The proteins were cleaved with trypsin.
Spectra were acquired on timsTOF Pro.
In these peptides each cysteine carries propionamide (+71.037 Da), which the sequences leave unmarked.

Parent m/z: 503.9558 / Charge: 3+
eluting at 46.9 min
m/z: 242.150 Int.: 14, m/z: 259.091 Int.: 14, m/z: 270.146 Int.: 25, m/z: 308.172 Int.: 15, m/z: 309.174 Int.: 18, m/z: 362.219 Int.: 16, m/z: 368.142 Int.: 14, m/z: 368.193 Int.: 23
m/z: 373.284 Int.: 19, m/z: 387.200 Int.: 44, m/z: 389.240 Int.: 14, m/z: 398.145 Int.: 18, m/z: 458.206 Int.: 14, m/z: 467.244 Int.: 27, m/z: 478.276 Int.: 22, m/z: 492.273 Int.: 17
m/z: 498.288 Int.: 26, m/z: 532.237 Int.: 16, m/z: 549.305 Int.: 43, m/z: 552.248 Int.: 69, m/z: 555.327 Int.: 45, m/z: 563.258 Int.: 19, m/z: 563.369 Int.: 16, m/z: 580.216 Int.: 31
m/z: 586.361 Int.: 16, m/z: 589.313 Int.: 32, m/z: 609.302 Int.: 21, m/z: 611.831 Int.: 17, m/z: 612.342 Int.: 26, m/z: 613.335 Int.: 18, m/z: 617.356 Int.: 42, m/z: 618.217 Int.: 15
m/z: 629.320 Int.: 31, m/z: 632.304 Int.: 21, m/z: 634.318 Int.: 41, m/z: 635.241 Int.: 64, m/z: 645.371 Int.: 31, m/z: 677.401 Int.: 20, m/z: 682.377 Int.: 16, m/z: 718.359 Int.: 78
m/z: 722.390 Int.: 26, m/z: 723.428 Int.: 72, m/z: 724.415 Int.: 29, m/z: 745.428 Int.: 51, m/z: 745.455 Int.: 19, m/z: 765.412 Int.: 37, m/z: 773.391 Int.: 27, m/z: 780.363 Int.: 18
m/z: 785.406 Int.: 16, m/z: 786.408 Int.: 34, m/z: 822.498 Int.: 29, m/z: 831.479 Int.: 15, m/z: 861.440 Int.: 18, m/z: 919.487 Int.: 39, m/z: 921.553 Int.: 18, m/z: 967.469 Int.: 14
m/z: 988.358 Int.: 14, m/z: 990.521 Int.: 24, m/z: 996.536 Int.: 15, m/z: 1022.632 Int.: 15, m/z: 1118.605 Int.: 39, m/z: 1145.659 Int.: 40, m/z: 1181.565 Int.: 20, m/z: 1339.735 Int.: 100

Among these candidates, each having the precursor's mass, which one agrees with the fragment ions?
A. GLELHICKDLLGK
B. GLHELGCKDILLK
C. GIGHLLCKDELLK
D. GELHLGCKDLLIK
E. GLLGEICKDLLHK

C; GIGHLLCKDELLK.

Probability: 99%
Marked peaks:
373.284  y3
617.356  y5
309.174  y5++
745.455  y6
919.487  y7
1145.659  y9
1339.735  y11
478.276  b5
765.412  b7
682.377  b12++
990.521  b9-H2O
498.288  prec-NH3+++
308.172  int IGH